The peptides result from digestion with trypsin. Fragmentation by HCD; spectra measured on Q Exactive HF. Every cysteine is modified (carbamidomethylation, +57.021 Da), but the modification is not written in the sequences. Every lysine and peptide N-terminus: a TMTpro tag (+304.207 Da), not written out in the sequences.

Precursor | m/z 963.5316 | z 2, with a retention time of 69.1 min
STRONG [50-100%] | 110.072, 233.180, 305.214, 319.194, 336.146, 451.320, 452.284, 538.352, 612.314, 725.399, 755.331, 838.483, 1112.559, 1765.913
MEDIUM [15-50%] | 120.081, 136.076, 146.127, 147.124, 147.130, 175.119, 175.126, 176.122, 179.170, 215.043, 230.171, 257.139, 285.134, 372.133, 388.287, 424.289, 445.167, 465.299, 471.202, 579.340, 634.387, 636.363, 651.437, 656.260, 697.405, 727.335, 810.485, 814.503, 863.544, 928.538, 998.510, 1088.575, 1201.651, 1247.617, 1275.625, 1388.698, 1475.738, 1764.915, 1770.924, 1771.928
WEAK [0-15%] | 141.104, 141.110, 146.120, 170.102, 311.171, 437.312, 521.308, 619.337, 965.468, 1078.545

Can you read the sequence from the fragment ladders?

Precursor m/z 963.5316, charge 2+, neutral mass 1925.049 Da.

y series (read from the C-terminus; start 19.018, water plus a proton):
y1 451.320: +432.302 = K(+304.21)
y2 538.352: +87.032 = S
y3 651.437: +113.085 = L/I
y4 814.503: +163.066 = Y
y5 928.538: +114.035 = N
y6 1088.575: +160.037 = C(+57.02)
y7 1201.651: +113.076 = L/I
Interval from the last y ion to the full peptide (MH+): 724.40 = a gap that this step does not resolve

Start at 1.007 (a proton) and follow the b series from the N-terminus:
b1 452.284: +451.277 = F with the terminal +304.21
b2 612.314: +160.030 = C(+57.02)
b3 725.399: +113.085 = L/I
b4 838.483: +113.084 = L/I
b5 998.510: +160.027 = C(+57.02)
b6 1112.559: +114.049 = N
b7 1275.625: +163.066 = Y
b8 1388.698: +113.073 = L/I
b9 1475.738: +87.040 = S
From: last b ion; to: whole peptide (MH+ - H2O); difference: 432.31 = K(+304.21)

Result: FCLICNYLSK, 1925.040 Da (calculated). These steps cannot tell L from I.

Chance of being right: 99%
Marked peaks: 538.352 -> y2, 725.399 -> b3, 612.314 -> b2, 452.284 -> b1, 451.320 -> y1, 838.483 -> b4, 305.214 -> cleaved tag, 1112.559 -> b6, 1088.575 -> y6, 697.405 -> a3, 136.076 -> imm. Y, 651.437 -> y3, 424.289 -> a1, 120.081 -> imm. F, 1275.625 -> b7, 814.503 -> y4, 1388.698 -> b8, 998.510 -> b5, 928.538 -> y5, 1201.651 -> y7, 810.485 -> a4, 1475.738 -> b9